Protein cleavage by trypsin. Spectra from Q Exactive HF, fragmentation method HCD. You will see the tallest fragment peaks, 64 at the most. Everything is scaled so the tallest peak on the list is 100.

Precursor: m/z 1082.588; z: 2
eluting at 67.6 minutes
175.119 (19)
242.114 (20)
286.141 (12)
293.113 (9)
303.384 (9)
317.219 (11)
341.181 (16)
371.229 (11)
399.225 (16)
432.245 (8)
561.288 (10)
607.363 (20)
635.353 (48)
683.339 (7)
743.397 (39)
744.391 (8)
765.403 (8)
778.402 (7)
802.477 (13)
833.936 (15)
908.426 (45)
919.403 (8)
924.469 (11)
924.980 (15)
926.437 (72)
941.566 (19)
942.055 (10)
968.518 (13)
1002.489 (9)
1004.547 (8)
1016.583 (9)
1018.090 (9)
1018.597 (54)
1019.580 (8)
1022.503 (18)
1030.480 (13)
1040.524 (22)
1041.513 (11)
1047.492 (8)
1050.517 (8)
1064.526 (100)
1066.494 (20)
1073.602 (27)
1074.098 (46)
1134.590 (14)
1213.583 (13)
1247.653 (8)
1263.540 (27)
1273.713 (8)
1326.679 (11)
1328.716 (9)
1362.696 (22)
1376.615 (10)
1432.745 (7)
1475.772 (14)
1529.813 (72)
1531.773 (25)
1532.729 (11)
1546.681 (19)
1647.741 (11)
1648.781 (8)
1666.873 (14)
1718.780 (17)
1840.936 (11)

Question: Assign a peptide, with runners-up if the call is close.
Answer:
#1 VEGIVHPTTAEIDLKEDIGK, probability 99%

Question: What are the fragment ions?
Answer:
317.22: y3
432.25: y4
561.29: y5
802.48: y7
1432.75: y13
1529.81: y14
765.40: y14++
1666.87: y15
833.94: y15++
968.52: y18++
286.14: b3
399.23: b4
635.35: b6
1134.59: b11
1247.65: b12
1362.70: b13
1475.77: b14
924.47: b17++
371.23: a4

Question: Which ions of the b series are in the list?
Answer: b3, b4, b6, b11, b12, b13, b14 and b17.

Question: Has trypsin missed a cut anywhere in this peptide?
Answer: 1 missed, following K15.

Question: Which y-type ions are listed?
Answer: y3, y4, y5, y7, y13, y14, y15 and y18.

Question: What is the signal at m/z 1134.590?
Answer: m/z 1134.590 is labelled b11, which refers to the first 11 residues (VEGIVHPTTAE), charge 1+.